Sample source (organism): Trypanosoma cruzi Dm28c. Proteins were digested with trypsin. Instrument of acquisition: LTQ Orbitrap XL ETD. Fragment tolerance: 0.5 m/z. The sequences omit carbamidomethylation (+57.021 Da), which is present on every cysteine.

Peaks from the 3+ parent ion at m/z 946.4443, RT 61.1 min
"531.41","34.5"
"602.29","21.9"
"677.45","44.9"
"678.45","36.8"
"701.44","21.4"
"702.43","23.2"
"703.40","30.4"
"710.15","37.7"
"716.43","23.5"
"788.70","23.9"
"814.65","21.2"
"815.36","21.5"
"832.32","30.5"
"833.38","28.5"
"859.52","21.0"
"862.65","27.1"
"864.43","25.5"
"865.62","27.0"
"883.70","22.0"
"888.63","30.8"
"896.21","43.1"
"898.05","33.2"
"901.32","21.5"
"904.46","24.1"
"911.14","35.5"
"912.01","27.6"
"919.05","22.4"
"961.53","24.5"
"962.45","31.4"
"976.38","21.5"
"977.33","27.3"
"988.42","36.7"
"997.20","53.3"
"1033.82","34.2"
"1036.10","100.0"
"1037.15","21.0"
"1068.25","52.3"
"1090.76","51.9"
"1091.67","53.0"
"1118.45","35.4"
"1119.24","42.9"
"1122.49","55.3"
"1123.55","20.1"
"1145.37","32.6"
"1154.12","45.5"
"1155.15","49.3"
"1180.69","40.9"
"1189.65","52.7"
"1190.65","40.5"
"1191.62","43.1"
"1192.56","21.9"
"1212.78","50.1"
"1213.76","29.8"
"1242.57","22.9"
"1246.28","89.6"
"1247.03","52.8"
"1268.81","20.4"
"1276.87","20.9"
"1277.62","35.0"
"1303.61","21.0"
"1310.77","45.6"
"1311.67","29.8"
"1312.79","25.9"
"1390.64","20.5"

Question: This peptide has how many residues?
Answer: 27 residues in total.

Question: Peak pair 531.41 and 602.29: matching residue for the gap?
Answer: Delta = 70.88; match: alanine (A) (residue mass 71.04).

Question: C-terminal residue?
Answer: Residue: lysine (K).

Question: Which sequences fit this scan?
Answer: KAAAAEDEDIDLFGEATEEETAALEAK
Confidence: very strong, 99%

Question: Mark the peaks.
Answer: 531.41 y5, 602.29 y6, 703.40 y7, 788.70 b15 2+, 832.32 y8, 865.62 b17-H2O 2+, 901.32 b9, 961.53 y9, 1068.25 b20 2+, 1090.76 y10 or y20 2+, 1118.45 b21 2+, 1154.12 b22 2+, 1189.65 b23 2+, 1191.62 y11, 1192.56 y11 iso1, 1242.57 b12, 1246.28 b24 2+, 1310.77 b25 2+